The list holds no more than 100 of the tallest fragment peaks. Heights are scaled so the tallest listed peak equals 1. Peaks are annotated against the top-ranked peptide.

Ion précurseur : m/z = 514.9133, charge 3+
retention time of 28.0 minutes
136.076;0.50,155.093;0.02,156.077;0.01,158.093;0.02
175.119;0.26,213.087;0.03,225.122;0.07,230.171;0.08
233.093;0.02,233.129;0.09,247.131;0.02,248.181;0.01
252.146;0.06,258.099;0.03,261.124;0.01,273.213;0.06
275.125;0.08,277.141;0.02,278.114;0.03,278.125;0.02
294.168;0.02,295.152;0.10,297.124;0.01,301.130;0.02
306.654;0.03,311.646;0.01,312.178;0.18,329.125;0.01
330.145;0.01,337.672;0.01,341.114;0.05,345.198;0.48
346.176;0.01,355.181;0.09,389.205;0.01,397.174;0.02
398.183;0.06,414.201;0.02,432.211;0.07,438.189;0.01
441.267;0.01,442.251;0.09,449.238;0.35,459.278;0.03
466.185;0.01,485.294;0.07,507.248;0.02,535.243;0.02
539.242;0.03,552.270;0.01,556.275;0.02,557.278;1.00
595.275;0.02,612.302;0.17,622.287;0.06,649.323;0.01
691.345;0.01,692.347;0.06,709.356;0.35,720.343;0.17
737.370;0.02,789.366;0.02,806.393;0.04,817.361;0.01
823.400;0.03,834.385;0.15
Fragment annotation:
* 136.08 = imm(Y)
* 158.09 = y1-NH3
* 175.12 = y1
* 213.09 = internal-PD
* 225.12 = y3²⁺
* 230.17 = cleaved tag
* 233.13 = internal-PY-CO
* 247.13 = internal-HH-CO
* 261.12 = internal-PY
* 275.13 = internal-HH
* 278.11 = internal-YN
* 294.17 = y2-H2O
* 295.15 = y2-NH3
* 301.13 = internal-YH
* 306.65 = y4²⁺
* 312.18 = y2
* 345.20 = b1
* 355.18 = y5²⁺
* 398.18 = internal-PYH
* 432.21 = y3-NH3
* 438.19 = internal-YHH
* 442.25 = b2
* 449.24 = y3
* 535.24 = internal-PYHH
* 557.28 = b3
* 595.28 = y4-NH3
* 612.30 = y4
* 692.35 = a4
* 709.36 = y5
* 720.34 = b4
* 806.39 = a5
* 817.36 = b5-NH3
* 823.40 = y6
* 834.39 = b5
Likeliest peptide: (tmt)-DPDYNPYHHR
Estimated confidence: very strong, 99%
Also possible: none
PTMs: a TMT 6/10/11-plex tag on the N-terminus; Monoisotopic mass: 1541.7214 Da; Bonds covered: 9 of 9; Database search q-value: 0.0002; Order not fixed by the main ion series: none

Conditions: Sample source (organism): Drosophila melanogaster. Recorded for this sample: run type: fraction series; strain: w1118; material: thorax (skeletal muscle), male; mixed conditions: age 1 week and 8 weeks; fraction: 1. The peptides result from digestion with trypsin. These are HCD spectra acquired on Orbitrap Fusion.